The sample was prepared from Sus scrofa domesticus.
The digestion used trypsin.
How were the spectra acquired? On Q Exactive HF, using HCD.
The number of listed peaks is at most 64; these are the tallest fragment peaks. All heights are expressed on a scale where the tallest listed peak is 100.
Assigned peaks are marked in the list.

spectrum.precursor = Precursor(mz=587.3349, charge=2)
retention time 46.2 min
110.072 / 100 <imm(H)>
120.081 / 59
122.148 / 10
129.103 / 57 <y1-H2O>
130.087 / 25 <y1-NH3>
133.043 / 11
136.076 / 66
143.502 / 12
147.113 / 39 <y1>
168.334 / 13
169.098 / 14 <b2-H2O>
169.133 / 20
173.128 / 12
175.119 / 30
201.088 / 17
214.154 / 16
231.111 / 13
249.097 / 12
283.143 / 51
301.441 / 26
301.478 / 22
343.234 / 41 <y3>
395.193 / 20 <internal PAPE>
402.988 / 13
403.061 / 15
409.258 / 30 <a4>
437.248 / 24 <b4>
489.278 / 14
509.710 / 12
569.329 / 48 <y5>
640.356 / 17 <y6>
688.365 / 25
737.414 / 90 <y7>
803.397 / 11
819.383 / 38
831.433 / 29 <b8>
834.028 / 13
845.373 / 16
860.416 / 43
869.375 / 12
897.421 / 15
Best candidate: VSIHPAPEPVK
Certainty: 99%
Molecular formula: C54H88N14O15
Theoretical neutral mass: 1172.6554 Da
Mass error: -0.1 ppm
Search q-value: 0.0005
Precursor neutral mass: 1172.655 Da
Stretches of unproven order: V1-H4, P7-E8, P9-V10